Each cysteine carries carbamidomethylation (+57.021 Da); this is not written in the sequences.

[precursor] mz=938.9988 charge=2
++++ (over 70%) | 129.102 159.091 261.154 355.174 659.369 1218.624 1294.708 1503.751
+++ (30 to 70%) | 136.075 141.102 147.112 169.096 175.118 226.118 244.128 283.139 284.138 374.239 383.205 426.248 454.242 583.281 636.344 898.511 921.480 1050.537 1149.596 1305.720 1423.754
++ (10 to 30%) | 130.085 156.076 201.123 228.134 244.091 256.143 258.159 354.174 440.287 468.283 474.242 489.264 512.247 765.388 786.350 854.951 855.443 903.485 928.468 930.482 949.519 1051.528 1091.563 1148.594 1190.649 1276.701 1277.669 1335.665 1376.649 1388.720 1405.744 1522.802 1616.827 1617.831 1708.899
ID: APWVEPLRGPN(+0.98)GLDINK 0.99
PTMs: deamidation on N11
Molecular formula: C85H133N23O25
Theoretical neutral mass: 1875.9843 Da
Mass error: -0.7 ppm
Intensity explained: 69%
Backbone bonds with an ion: 11 of 16
Protein's organism: Phaeodactylum tricornutum
Residues the ladder does not order: P6-R8, G9-N11, G12-L13
Fragment matches: 129.102 = y1-H2O | 130.085 = y1-NH3 | 141.102 = a2 | 147.112 = y1 | 159.091 = immonium W | 169.096 = b2 | 228.134 = int. IN | 244.128 = y2-NH3 | 256.143 = int. PW-CO | 261.154 = y2 | 284.138 = int. PW | 355.174 = b3 | 374.239 = y3 | 383.205 = int. PWV | 426.248 = a4 | 454.242 = b4 | 489.264 = y4 | 512.247 = int. PWVE | 583.281 = b5 | 636.344 = int. PLRGPN(+0.98) | 659.369 = y6 | 854.951 = y15(2+) | 903.485 = y16(2+) | 928.468 = y9 | 930.482 = precursor-NH3(2+) | 949.519 = b8 | 1218.624 = b11 | 1276.701 = y12-H2O | 1277.669 = y12-NH3 | 1294.708 = y12 | 1388.720 = b13 | 1405.744 = y13-H2O | 1423.754 = y13 | 1503.751 = b14 | 1522.802 = y14 | 1616.827 = b15 | 1617.831 = b15 iso1 | 1708.899 = y15

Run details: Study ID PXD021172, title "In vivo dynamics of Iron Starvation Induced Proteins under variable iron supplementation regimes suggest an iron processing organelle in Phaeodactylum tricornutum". This one is from Phaeodactylum tricornutum. Sample conditions: material: cells. For digestion, trypsin was used. The mass spectrometer was Q Exactive Plus.